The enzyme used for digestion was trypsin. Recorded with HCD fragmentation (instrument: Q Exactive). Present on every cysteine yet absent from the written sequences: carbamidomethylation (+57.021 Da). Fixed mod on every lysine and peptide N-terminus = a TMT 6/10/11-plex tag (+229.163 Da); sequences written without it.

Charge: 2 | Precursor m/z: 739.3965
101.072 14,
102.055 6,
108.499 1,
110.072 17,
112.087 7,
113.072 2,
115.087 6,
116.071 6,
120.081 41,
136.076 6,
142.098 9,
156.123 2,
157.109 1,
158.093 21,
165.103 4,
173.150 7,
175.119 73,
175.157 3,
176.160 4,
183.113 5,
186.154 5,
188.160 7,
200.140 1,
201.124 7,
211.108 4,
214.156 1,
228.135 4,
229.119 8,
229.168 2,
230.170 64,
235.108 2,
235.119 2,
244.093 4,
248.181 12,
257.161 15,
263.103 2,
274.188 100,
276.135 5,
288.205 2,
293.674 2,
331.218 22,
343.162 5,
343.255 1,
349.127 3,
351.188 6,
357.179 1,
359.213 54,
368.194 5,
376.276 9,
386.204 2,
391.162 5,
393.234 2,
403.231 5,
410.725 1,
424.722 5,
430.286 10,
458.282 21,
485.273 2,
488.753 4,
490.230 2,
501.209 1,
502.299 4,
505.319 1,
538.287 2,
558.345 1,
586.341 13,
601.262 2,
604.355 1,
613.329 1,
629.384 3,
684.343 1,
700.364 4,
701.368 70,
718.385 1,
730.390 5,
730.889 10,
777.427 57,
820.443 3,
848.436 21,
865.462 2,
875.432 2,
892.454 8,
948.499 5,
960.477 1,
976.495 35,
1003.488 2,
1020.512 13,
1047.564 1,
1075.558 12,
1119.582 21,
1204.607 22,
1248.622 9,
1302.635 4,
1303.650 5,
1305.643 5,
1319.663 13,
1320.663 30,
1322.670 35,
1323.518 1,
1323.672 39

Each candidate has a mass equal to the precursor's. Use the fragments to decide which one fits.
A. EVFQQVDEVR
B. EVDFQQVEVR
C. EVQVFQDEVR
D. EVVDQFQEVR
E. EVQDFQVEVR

E, namely EVQDFQVEVR.

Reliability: 99%
Labelled peaks:
Q immonium 101.072
E immonium 102.055
R-NH3 immonium 112.087
F immonium 120.081
y1-H2O 157.109
y1-NH3 158.093
y1 175.119
internal VQ-CO 200.140
internal VE-CO 201.124
internal VE-H2O 211.108
internal VQ 228.135
internal VE 229.119
tag ion 230.170
internal DF-CO 235.108
internal QD 244.093
y2-NH3 257.161
internal DF 263.103
y2 274.188
internal FQ 276.135
a1 331.218
internal VQD 343.162
internal QVE 357.179
b1 359.213
y3-NH3 386.204
internal QDF 391.162
y3 403.231
a2 430.286
b2 458.282
y4-NH3 485.273
internal VQDF 490.230
y4 502.299
a3 558.345
b3 586.341
y5-NH3 613.329
b4-NH3 684.343
b4 701.368
parent-H2O++ 730.390
parent-NH3++ 730.889
y6 777.427
a5 820.443
b5 848.436
y7-NH3 875.432
y7 892.454
a6 948.499
b6 976.495
y8-NH3 1003.488
y8 1020.512
a7 1047.564
b7 1075.558
y9 1119.582
b8 1204.607